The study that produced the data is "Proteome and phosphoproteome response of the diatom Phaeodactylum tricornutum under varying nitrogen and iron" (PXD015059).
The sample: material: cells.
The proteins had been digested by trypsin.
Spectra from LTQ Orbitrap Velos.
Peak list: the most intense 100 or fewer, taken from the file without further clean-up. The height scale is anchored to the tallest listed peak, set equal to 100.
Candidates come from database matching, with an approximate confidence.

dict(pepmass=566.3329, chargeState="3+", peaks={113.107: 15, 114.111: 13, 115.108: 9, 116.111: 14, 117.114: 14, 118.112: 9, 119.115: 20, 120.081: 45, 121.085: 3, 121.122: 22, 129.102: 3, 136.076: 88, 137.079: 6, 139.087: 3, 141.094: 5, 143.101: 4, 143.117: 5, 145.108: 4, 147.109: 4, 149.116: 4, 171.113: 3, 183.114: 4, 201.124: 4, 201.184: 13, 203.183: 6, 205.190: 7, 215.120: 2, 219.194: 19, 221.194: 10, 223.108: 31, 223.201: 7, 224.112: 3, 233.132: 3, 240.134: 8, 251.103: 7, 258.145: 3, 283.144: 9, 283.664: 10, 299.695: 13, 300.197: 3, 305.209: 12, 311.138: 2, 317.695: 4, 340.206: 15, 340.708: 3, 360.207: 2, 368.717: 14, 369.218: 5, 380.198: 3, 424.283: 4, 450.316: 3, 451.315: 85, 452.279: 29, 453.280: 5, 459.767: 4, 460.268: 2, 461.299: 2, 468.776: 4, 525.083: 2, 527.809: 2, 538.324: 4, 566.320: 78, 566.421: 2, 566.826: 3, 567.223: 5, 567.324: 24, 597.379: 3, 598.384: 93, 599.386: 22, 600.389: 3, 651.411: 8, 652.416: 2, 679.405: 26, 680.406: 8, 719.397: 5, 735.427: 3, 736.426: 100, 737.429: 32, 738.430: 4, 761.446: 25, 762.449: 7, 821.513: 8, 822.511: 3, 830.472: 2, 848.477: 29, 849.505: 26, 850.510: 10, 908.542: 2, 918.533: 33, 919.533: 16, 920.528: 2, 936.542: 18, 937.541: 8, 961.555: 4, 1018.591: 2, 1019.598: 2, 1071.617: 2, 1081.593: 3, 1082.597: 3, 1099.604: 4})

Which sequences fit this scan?
  [iTRAQ8plex]-FNLGLSYFK[iTRAQ8plex], probability 99%

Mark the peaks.
y1	451.315
y2	598.384
y2++	299.695
y3	761.446
y4	848.477
y5	961.555
y6	1018.591
b1	452.279
b3	679.405
b4	736.426
b5	849.505
b6	936.542
b7	1099.604
y4-H2O	830.472
b4-NH3	719.397
b6-H2O	918.533
b7-H2O	1081.593
a1	424.283
a2	538.324
a3	651.411
a5	821.513
a6	908.542
int. LG-CO	143.117
int. LG	171.113
int. LS-H2O	183.114
int. LS	201.124
int. SY-CO	223.108
int. GLS-H2O	240.134
int. SY	251.103
int. GLS	258.145
int. YF-CO	283.144
int. YF	311.138
immonium Y	136.076
whole tag	305.209
reporter	113.107
reporter	114.111
reporter	115.108
reporter	116.111
reporter	117.114
reporter	118.112
reporter	119.115
reporter	121.122
immonium Y iso1	137.079
int. SY-CO iso1	224.112
y2++ iso1	300.197
b1 iso1	453.280
y2 iso1	599.386
y2 iso2	600.389
a3 iso1	652.416
b3 iso1	680.406
b4 iso1	737.429
b4 iso2	738.430
y3 iso1	762.449
a5 iso1	822.511
b5 iso1	850.510
b6-H2O iso1	919.533
b6-H2O iso2	920.528
b6 iso1	937.541
y6 iso1	1019.598
b7-H2O iso1	1082.597

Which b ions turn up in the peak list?
b1, b3, b4, b5, b6 and b7.

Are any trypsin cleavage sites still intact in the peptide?
Zero.

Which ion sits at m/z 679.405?
The signal at m/z 679.405 is annotated b3: the first 3 residues (FNL), charge 1+.

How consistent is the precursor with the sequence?
The mass error is -2.4 ppm, as the calculated m/z is 566.3343.